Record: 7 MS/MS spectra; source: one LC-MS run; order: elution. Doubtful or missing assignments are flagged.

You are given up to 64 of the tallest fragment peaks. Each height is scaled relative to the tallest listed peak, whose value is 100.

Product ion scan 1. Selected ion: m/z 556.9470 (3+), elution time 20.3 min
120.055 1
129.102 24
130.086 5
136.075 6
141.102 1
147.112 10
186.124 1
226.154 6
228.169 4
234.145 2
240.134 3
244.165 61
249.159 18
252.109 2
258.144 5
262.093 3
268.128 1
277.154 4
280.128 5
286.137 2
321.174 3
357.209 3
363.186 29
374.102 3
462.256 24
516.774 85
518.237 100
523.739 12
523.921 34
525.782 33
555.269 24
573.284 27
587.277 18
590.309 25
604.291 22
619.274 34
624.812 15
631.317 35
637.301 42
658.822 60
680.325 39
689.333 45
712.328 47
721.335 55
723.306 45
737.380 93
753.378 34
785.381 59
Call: VKEM[+15.9949]DQK[+57.0215]FQVSEK - favoured, 75%
Precursor neutral mass: 1667.819 Da
What each peak is: 129.10 is y1-H2O; 130.09 is y1-NH3; 147.11 is y1; 228.17 is b2; 258.14 is y2-H2O; 357.21 is b3; 363.19 is y3; 462.26 is y4; 516.77 is y8-H2O++; 523.92 is y12+++; 525.78 is y8++; 573.28 is y5-NH3; 590.31 is y5; 604.29 is b9++; 619.27 is b5; 689.33 is y11-CH4SO++; 712.33 is y11-H2O++; 721.34 is y11++; 737.38 is y6; 753.38 is y12-CH4SO++; 785.38 is y12++

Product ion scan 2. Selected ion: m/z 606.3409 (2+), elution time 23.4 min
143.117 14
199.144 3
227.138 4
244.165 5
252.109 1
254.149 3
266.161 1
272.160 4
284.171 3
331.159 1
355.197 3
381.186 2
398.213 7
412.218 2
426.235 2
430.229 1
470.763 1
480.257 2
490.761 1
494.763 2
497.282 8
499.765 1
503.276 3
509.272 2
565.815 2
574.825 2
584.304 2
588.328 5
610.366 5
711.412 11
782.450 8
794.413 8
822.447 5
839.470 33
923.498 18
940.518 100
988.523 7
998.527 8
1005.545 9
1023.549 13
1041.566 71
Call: [+57.0215]-ITTGATIVNHK - favoured, 80%
Precursor neutral mass: 1210.667 Da
What each peak is: 143.12 is a1; 244.17 is a2; 252.11 is internal NH; 254.15 is b2-H2O; 266.16 is y2-H2O; 272.16 is b2; 284.17 is y2; 331.16 is internal TTGA; 355.20 is b3-H2O; 381.19 is y3-NH3; 398.21 is y3; 412.22 is b4-H2O; 430.23 is b4; 470.76 is y9++; 480.26 is y4-NH3; 497.28 is y4; 584.30 is b6-H2O; 610.37 is y5; 711.41 is y6; 782.45 is y7; 822.45 is y8-NH3; 839.47 is y8; 923.50 is y9-NH3; 940.52 is y9; 1023.55 is y10-H2O; 1041.57 is y10

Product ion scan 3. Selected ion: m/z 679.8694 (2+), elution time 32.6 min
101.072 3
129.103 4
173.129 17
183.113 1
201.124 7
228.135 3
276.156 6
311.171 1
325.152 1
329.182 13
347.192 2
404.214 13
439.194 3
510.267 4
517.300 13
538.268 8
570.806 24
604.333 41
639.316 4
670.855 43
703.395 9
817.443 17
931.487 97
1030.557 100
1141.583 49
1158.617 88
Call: TVQVNNVSLGAKE - secure, 99%
Share of listed intensity explained: 89%
Precursor neutral mass: 1357.724 Da
Specificity: one end was not made by the enzyme
What each peak is: 101.07 is imm Q; 173.13 is a2; 183.11 is b2-H2O; 201.12 is b2; 228.14 is internal VQ; 276.16 is y2; 311.17 is b3-H2O; 329.18 is b3; 347.19 is y3; 404.21 is y4; 517.30 is y5; 570.81 is y11-H2O++; 604.33 is y6; 639.32 is b6-NH3; 703.40 is y7; 817.44 is y8; 931.49 is y9; 1030.56 is y10; 1141.58 is y11-NH3; 1158.62 is y11

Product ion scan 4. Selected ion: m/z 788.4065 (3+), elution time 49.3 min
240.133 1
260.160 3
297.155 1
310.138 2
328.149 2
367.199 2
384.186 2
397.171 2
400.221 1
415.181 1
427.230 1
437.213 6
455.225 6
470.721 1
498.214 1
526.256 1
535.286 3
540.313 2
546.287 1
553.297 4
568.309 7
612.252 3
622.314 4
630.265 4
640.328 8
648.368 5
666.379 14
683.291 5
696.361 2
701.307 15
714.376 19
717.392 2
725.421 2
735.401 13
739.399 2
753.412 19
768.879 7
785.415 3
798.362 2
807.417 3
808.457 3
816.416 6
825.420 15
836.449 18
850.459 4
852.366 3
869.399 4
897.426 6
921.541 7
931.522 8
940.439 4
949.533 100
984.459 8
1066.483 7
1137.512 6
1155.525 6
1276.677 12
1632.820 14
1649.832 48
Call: LPPTASVSPVPTESTNAPAAGSAIQ - probable, 90%
Share of listed intensity explained: 64%
Precursor neutral mass: 2362.198 Da
Specificity: one end was not made by the enzyme
What each peak is: 240.13 is internal APA; 260.16 is y2; 297.16 is internal PAAG; 310.14 is internal PTE-H2O; 328.15 is internal PTE; 367.20 is internal PPTA; 384.19 is internal TNAP; 400.22 is y4-H2O; 415.18 is internal PTES; 455.23 is internal PAAGSA; 546.29 is y6; 553.30 is internal PPTASV; 648.37 is b7-H2O; 666.38 is b7; 696.36 is y8-H2O; 714.38 is y8; 725.42 is a8; 735.40 is b8-H2O; 753.41 is b8; 785.42 is y9; 850.46 is b9; 921.54 is a10; 931.52 is b10-H2O; 949.53 is b10; 1276.68 is b13; 1632.82 is b17-NH3; 1649.83 is b17

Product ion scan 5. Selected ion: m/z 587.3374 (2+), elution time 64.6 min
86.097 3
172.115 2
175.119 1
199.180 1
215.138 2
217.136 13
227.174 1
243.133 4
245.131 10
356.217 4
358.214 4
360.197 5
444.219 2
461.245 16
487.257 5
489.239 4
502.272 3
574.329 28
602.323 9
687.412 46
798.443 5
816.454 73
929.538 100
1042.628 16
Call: MLLELITGQR - secure, 99%
Share of listed intensity explained: 95%
Precursor neutral mass: 1172.660 Da
Specificity: one end was not made by the enzyme
What each peak is: 86.10 is imm L/I; 175.12 is y1; 199.18 is internal LL-CO; 215.14 is internal IT; 217.14 is a2; 227.17 is internal LL; 243.13 is internal LE; 245.13 is b2; 356.22 is internal LLE; 358.21 is b3; 360.20 is y3; 444.22 is y4-NH3; 461.25 is y4; 487.26 is b4; 574.33 is y5; 687.41 is y6; 798.44 is y7-H2O; 816.45 is y7; 929.54 is y8; 1042.63 is y9

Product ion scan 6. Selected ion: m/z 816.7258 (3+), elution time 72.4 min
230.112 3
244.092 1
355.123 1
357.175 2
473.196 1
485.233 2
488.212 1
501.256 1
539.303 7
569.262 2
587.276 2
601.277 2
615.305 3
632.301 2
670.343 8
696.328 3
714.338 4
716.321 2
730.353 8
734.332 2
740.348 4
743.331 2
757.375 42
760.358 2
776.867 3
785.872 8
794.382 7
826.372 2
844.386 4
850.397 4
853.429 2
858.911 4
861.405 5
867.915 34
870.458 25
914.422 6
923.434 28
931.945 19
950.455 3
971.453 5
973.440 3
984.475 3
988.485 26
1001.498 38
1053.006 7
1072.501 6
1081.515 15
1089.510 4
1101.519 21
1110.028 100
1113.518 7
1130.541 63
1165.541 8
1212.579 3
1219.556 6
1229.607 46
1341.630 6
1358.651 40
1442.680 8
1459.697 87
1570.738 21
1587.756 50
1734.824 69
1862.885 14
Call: TQGGELQFQTEVEMISMAVH[+57.0215]R - favoured, 70%
Precursor neutral mass: 2447.156 Da
What each peak is: 230.11 is b2; 244.09 is internal GGE; 357.18 is internal GGEL; 473.20 is b5; 501.26 is y8++; 539.30 is y4; 615.31 is y10++; 670.34 is y5; 696.33 is b7-H2O; 714.34 is b7; 730.35 is y12++; 740.35 is y6-NH3; 757.38 is y6; 785.87 is y13-NH3++; 794.38 is y13++; 844.39 is b8-NH3; 853.43 is y7-NH3; 858.91 is y14-H2O++; 861.41 is b8; 867.92 is y14++; 870.46 is y7; 923.43 is y15-NH3++; 931.95 is y15++; 971.45 is b9-H2O; 984.48 is y8-NH3; 988.49 is y16++; 1001.50 is y8; 1053.01 is y17++; 1072.50 is b10-H2O; 1081.52 is y18++; 1101.52 is y19-NH3++; 1110.03 is y19++; 1113.52 is y9-NH3; 1130.54 is y9; 1165.54 is y20-NH3++; 1212.58 is y10-NH3; 1219.56 is b11; 1229.61 is y10; 1341.63 is y11-NH3; 1358.65 is y11; 1442.68 is y12-NH3; 1459.70 is y12; 1570.74 is y13-NH3; 1587.76 is y13; 1734.82 is y14; 1862.89 is y15

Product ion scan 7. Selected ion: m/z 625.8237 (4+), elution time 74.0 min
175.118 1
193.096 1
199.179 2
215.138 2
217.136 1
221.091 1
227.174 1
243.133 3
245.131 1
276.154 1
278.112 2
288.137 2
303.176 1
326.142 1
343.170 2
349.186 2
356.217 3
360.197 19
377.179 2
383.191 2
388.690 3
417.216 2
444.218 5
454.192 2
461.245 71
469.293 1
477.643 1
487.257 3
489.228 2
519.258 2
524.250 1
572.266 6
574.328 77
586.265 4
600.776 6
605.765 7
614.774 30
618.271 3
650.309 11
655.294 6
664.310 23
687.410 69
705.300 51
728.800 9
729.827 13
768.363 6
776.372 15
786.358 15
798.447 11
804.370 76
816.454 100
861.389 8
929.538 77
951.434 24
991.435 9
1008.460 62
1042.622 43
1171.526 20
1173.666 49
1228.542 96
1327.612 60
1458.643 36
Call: SSEK[+57.0215]TDVFGYGVMLLELITGQR - uncertain, 60%; SSE[+57.0215]KTDVFGYGVMLLELITGQR - outside chance, 10%
Precursor neutral mass: 2499.266 Da
What each peak is under the best match: 175.12 is y1; 193.10 is internal GY-CO; 199.18 is internal LL-CO; 215.14 is internal IT; 217.14 is internal ML-CO; 221.09 is internal GY; 227.17 is internal LL; 243.13 is internal LE; 245.13 is internal ML; 278.11 is internal GYG; 288.14 is internal GVM; 303.18 is y2; 343.17 is y3-NH3; 356.22 is internal LLE; 360.20 is y3; 377.18 is internal GYGV; 444.22 is y4-NH3; 461.25 is y4; 487.26 is internal MLLE; 489.23 is b4; 572.27 is b5-H2O; 574.33 is y5; 586.27 is b10++; 605.77 is b11-H2O++; 614.77 is b11++; 664.31 is b12++; 687.41 is y6; 705.30 is b6; 729.83 is b13++; 776.37 is a7; 786.36 is b7-H2O; 798.45 is y7-H2O; 804.37 is b7; 816.45 is y7; 929.54 is y8; 951.43 is b8; 991.44 is b9-NH3; 1008.46 is b9; 1042.62 is y9; 1171.53 is b10; 1173.67 is y10; 1228.54 is b11; 1327.61 is b12; 1458.64 is b13

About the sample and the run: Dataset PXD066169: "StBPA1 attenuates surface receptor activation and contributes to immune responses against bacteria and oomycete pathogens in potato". The sample was prepared from Solanum tuberosum. The sample: material: recombinant protein (GST-StBPA) in vitro kinase reaction; treatment: MBP-StBAK1 kinase domain. Proteolytic enzyme: trypsin. MS used: Q Exactive.